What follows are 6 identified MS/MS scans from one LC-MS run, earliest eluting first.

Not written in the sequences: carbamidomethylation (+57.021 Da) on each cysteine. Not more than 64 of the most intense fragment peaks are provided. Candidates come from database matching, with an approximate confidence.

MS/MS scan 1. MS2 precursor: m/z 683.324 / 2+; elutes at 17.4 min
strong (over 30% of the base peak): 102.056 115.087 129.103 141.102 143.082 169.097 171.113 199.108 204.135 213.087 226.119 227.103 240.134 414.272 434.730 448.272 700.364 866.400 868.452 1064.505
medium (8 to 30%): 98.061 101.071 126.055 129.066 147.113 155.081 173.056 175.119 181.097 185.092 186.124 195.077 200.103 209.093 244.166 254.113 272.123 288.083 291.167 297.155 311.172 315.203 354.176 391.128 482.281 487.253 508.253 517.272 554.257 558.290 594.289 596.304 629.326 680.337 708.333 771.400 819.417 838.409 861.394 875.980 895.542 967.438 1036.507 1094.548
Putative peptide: AAEPEPAAAAGDAPK
Match probability: 90%
Lower-ranked matches: none in contention
What each peak is:
m/z 102.056: imm E
m/z 115.087: a2
m/z 129.103: y1-H2O
m/z 143.082: b2
m/z 147.113: y1
m/z 240.134: int. PAA
m/z 244.166: y2
m/z 254.113: b3-H2O
m/z 272.123: b3
m/z 311.172: int. PAAA
m/z 315.203: y3
m/z 434.730: y10 2+
m/z 487.253: y5
m/z 558.290: y6
m/z 629.326: y7
m/z 700.364: y8
m/z 771.400: y9
m/z 868.452: y10
m/z 1094.548: y12
Probable second peptide in the scan: AGAPPPSGSAVSTAPQQKPIGK [z=3] - b2 129.066, b3 200.103, y2 204.135, b4 297.155, y4 414.272, y8 895.542

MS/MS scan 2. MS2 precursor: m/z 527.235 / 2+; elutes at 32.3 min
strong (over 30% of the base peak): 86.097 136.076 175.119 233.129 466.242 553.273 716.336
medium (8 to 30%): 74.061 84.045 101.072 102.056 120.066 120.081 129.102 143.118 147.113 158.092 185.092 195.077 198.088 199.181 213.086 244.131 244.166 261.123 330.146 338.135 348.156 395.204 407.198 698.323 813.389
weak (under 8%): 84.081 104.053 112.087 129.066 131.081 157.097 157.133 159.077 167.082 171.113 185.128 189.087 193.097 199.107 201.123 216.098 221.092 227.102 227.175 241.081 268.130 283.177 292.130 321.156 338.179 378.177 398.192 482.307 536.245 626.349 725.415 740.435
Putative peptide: [Gln->pyro-Glu]-QEPYSAGYR
Match probability: 99%
Lower-ranked matches: none in contention
What each peak is:
m/z 84.045: a1
m/z 101.072: imm Q
m/z 102.056: imm E
m/z 112.087: imm R-NH3
m/z 129.066: int. AG
m/z 131.081: int. SA-CO
m/z 136.076: imm Y
m/z 158.092: y1-NH3
m/z 159.077: int. SA
m/z 175.119: y1
m/z 193.097: int. GY-CO
m/z 198.088: int. SAG-H2O
m/z 199.107: int. EP-CO
m/z 213.086: a2
m/z 216.098: int. SAG
m/z 221.092: int. GY
m/z 227.102: int. EP
m/z 233.129: int. PY-CO
m/z 241.081: b2
m/z 261.123: int. PY
m/z 292.130: int. AGY
m/z 321.156: y2-NH3
m/z 330.146: int. PYS-H2O
m/z 338.135: b3
m/z 338.179: y2
m/z 348.156: int. PYS
m/z 378.177: y3-NH3
m/z 395.204: y3
m/z 398.192: y7-H2O 2+
m/z 407.198: y7 2+
m/z 466.242: y4
m/z 536.245: y5-NH3
m/z 553.273: y5
m/z 698.323: y6-H2O
m/z 716.336: y6
m/z 813.389: y7

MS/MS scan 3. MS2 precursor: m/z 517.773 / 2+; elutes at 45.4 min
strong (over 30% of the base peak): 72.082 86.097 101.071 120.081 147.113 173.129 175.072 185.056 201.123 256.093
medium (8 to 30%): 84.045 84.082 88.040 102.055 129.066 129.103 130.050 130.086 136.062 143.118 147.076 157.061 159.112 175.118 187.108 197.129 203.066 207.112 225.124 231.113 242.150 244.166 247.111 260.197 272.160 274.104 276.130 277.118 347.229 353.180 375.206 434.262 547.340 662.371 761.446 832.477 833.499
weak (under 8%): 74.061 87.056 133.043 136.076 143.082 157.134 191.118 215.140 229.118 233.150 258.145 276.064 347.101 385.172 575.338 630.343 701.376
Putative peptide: DSAVDLSSLK
Match probability: 99%
Lower-ranked matches: none in contention
What each peak is:
m/z 72.082: imm V
m/z 84.082: imm K-NH3
m/z 86.097: imm L/I
m/z 88.040: a1
m/z 129.103: y1-H2O
m/z 130.086: y1-NH3
m/z 147.113: y1
m/z 175.072: a2
m/z 185.056: b2-H2O
m/z 203.066: b2
m/z 256.093: b3-H2O
m/z 258.145: int. SAV
m/z 260.197: y2
m/z 274.104: b3
m/z 347.229: y3
m/z 434.262: y4
m/z 547.340: y5
m/z 662.371: y6
m/z 761.446: y7
m/z 832.477: y8

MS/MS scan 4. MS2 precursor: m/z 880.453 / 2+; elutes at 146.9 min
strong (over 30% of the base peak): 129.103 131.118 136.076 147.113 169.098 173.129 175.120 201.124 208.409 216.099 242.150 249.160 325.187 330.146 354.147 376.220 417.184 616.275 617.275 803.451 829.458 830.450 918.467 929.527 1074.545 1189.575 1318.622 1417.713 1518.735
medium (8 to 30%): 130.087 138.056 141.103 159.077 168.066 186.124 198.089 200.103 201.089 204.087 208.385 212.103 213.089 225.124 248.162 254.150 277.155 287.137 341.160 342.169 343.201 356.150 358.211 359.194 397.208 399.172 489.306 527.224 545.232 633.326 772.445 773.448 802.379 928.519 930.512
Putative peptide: LQTVEDGVDAVQTASAR
Match probability: 99%
Lower-ranked matches: none in contention
What each peak is:
m/z 175.120: y1
m/z 225.124: b2-NH3
m/z 242.150: b2
m/z 325.187: b3-H2O
m/z 343.201: b3
m/z 633.326: y6
m/z 803.451: y8
m/z 918.467: y9
m/z 1074.545: y11
m/z 1189.575: y12
m/z 1318.622: y13
m/z 1417.713: y14
m/z 1518.735: y15

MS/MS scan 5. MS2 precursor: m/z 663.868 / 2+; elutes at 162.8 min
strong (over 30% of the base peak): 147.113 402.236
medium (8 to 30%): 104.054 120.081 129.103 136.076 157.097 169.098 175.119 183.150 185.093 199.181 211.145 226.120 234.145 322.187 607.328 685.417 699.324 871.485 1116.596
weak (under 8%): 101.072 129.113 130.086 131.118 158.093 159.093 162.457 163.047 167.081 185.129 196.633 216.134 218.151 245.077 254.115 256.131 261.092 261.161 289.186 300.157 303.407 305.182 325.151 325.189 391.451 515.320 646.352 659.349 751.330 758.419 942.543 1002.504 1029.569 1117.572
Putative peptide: IPSSAGEGLLPASK
Match probability: 99%
Lower-ranked matches: none in contention
What each peak is:
m/z 129.103: y1-H2O
m/z 130.086: y1-NH3
m/z 147.113: y1
m/z 157.097: int. PS-CO
m/z 167.081: int. PS-H2O
m/z 169.098: int. PA
m/z 183.150: a2
m/z 185.093: int. PS
m/z 211.145: b2
m/z 216.134: y2-H2O
m/z 234.145: y2
m/z 256.131: int. PAS
m/z 300.157: int. EGL
m/z 305.182: y3
m/z 402.236: y4
m/z 515.320: y5
m/z 607.328: y13 2+
m/z 685.417: y7
m/z 699.324: b8
m/z 871.485: y9
m/z 1029.569: y11
m/z 1116.596: y12

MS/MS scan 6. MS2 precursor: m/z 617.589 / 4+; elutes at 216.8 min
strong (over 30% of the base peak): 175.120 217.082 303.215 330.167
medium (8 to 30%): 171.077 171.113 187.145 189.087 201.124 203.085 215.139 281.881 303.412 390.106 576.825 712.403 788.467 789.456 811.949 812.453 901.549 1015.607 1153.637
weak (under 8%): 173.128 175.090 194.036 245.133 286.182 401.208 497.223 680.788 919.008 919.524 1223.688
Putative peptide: TDLMAVTLAQSLAHNIGIISDKR
Match probability: 99%
Lower-ranked matches: none in contention
What each peak is:
m/z 171.113: int. AV
m/z 173.128: int. VT-CO
m/z 175.090: int. MA-CO
m/z 175.120: y1
m/z 187.145: int. TL-CO
m/z 189.087: a2
m/z 201.124: int. VT
m/z 203.085: int. MA
m/z 215.139: int. TL
m/z 217.082: b2
m/z 245.133: int. LM
m/z 286.182: y2-NH3
m/z 303.215: y2
m/z 330.167: b3
m/z 401.208: y3-NH3
m/z 576.825: y10 2+
m/z 712.403: y13 2+
m/z 788.467: y7
m/z 811.949: y15 2+
m/z 901.549: y8
m/z 919.008: y17 2+
m/z 1015.607: y9
m/z 1223.688: y11

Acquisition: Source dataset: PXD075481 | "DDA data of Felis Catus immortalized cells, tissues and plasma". Organism(s): Felis catus. The sample: material: brain tissue; health: healthy. Digestion: trypsin. Instrument: Q Exactive HF; fragmentation: HCD.